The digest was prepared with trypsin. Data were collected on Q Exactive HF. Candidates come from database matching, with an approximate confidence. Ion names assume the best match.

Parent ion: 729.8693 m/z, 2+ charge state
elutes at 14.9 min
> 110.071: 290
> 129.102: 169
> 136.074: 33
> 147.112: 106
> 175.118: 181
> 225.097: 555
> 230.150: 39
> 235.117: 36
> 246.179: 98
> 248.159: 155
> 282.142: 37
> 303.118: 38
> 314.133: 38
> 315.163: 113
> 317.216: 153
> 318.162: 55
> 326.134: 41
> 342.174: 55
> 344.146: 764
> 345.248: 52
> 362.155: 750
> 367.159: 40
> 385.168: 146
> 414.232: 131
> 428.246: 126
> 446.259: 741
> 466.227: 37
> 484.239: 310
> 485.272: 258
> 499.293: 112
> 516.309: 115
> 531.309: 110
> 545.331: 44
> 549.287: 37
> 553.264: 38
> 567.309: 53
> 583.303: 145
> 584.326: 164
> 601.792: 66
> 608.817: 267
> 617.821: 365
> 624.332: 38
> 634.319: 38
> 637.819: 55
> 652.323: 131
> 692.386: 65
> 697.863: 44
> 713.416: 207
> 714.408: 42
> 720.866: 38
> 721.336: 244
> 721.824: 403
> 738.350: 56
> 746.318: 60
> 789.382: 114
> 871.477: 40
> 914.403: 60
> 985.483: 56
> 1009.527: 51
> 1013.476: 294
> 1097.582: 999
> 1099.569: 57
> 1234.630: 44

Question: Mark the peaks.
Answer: {"147.112": "y1", "248.159": "y2", "446.259": "y4", "545.331": "y5", "713.416": "y7", "871.477": "y9", "1097.582": "y11", "549.287": "y11 2+", "1234.630": "y12", "617.821": "y12 2+", "225.097": "b2", "362.155": "b3", "746.318": "b7", "914.403": "b9", "1013.476": "b10", "129.102": "y1-H2O", "230.150": "y2-H2O", "428.246": "y4-H2O", "608.817": "y12-H2O 2+", "344.146": "b3-H2O", "985.483": "a10", "720.866": "precursor-H2O 2+", "235.117": "HP internal", "314.133": "PES internal", "385.168": "PESA internal", "567.309": "PAVPTT internal", "110.071": "immonium H"}

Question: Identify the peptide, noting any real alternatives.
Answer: SHHPESAPAVPTTK - 0.99